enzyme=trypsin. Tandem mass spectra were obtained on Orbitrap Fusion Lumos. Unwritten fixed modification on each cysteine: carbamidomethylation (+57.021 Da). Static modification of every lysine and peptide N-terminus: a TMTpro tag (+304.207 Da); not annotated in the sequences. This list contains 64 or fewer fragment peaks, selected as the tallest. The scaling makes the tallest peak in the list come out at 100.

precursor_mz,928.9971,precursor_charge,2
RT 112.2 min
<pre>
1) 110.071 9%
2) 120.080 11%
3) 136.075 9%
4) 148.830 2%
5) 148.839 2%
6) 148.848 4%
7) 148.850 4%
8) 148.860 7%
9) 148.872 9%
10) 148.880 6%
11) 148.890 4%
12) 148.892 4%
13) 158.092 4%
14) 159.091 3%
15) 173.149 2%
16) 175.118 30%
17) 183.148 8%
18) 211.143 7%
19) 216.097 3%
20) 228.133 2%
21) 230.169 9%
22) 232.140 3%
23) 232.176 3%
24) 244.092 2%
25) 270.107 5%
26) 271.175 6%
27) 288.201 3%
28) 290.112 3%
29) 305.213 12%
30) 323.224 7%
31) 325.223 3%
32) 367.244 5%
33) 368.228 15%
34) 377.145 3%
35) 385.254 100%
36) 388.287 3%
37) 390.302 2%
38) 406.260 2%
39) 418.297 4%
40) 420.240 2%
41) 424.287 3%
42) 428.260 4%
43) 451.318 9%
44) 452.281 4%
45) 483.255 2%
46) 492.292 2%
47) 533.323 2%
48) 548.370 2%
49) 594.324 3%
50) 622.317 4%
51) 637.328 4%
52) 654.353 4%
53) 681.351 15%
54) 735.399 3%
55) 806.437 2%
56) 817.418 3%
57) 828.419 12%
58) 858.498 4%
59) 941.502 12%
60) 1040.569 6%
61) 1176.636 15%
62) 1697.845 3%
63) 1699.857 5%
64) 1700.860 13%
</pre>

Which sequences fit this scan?
1. FGGDFLVYPGDPLR (near certain)

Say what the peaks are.
* 175.12 = y1+
* 288.20 = y2+
* 385.25 = y3+
* 654.35 = y6+
* 817.42 = y7+
* 1176.64 = y10+
* 452.28 = b1+
* 681.35 = b4+
* 828.42 = b5+
* 941.50 = b6+
* 1040.57 = b7+
* 158.09 = y1-NH3+
* 271.18 = y2-NH3+
* 367.24 = y3-H2O+
* 368.23 = y3-NH3+
* 483.26 = y4-NH3+
* 637.33 = y6-NH3+
* 424.29 = a1+
* 183.15 = internal PL-CO
* 211.14 = internal PL
* 270.11 = internal PGD
* 377.15 = internal GGDF
* 120.08 = immonium F
* 136.08 = immonium Y
* 305.21 = cleaved tag

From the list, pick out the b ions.
b1, b4, b5, b6 and b7.

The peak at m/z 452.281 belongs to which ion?
The annotation at m/z 452.281 is b1+, which stands for the first residue (F), charge 1+.